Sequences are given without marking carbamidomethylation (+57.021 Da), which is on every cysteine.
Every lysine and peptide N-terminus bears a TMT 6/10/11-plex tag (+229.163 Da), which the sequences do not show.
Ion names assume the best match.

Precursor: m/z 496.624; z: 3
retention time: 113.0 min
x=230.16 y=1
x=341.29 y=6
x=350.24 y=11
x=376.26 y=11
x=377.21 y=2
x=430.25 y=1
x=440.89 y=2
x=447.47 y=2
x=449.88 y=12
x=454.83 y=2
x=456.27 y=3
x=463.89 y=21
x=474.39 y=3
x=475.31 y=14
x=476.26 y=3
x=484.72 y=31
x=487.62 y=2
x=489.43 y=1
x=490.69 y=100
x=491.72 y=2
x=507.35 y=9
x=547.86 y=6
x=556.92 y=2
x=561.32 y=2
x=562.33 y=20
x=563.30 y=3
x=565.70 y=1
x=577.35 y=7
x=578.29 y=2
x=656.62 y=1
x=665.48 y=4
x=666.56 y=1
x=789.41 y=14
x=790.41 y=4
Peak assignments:
474.39 y4
456.27 y4-H2O
490.69 p-H2O 3+
Putative peptide: HGYIASRVLSR (probable, 90%)
Chemical formula: C63[13C]4H111N20[15N]O17 | Monoisotopic mass: 1486.8571 Da | Bonds covered: 1 of 10 | Species: Rattus norvegicus | Order taken from the database: H1-R7, V8-R11

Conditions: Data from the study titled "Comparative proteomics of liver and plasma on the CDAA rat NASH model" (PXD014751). Species of origin: Rattus norvegicus. Recorded for this sample: strain: Han Wistar (RjHan:WI); time: 12 weeks on diet; diet: CDAA and CSAA animals mixed in one TMT plex. The enzyme used for digestion was trypsin. The instrument in this experiment was Orbitrap Fusion Lumos; ions were fragmented by CID. Fragment masses are of low resolution, good to about 0.5 m/z.